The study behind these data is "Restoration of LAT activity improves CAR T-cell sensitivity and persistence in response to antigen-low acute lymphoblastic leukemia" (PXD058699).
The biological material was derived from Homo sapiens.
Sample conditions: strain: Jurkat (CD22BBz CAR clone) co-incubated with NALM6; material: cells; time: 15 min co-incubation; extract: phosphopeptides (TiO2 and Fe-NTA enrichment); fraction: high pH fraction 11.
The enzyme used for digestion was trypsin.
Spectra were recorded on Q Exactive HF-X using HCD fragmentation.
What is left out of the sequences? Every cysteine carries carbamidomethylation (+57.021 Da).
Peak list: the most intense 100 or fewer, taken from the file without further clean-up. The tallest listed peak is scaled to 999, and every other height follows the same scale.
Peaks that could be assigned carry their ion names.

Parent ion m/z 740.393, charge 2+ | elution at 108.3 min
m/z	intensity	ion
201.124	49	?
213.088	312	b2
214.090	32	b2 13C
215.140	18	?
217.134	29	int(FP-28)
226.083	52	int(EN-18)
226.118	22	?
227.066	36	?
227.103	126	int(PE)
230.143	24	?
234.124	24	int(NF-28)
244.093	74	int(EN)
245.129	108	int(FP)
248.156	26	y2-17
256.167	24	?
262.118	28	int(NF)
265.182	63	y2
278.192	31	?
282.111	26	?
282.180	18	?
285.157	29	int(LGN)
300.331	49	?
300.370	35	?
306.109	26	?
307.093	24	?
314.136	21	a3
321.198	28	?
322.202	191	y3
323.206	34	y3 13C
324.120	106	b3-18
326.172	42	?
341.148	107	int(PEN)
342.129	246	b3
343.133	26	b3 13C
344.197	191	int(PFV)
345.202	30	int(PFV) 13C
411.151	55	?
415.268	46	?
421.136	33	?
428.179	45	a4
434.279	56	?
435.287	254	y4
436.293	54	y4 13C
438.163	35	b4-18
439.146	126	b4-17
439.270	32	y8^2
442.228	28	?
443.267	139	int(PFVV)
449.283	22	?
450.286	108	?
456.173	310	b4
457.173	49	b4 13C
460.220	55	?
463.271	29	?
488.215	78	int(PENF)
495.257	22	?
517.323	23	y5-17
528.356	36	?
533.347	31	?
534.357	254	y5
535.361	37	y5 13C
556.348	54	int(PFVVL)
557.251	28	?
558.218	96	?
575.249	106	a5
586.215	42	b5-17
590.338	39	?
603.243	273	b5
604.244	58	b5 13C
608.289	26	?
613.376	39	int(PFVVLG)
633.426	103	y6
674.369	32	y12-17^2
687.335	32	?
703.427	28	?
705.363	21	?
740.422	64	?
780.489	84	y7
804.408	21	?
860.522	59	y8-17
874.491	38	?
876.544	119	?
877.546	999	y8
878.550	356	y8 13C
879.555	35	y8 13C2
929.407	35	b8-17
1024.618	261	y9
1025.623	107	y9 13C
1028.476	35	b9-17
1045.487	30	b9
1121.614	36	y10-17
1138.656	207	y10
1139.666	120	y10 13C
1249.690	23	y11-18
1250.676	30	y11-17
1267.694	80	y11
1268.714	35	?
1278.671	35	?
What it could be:
- DPENFPFVVLGNK(+4), probability 99%
Mods: a SILAC label on K13; Share of listed intensity explained: 81%; From protein: Ras-related protein Rab-7a (RAB7A, P51149); Residues: 114-126; Species: Homo sapiens; Neutral mass: 1478.771 Da; Order taken from the database: D1-P2, N12-K13